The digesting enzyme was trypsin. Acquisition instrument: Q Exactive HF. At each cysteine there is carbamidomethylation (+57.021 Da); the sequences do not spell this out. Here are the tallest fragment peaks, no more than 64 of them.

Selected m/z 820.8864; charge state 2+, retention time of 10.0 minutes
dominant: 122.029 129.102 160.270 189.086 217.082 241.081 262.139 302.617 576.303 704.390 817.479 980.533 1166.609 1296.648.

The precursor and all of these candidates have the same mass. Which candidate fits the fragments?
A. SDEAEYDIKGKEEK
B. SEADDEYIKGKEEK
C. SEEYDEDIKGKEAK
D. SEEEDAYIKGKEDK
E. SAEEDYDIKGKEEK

Chosen: D (SEEEDAYIKGKEDK). Matched b and y fragment ions: 0 for A, 1 for B, 1 for C, 7 for D and 0 for E.

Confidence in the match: 0.99
Peaks accounted for:
  129.102 y1-H2O
  189.086 a2
  217.082 b2
  262.139 y2
  576.303 y5
  704.390 y6
  817.479 y7
  980.533 y8
  1166.609 y10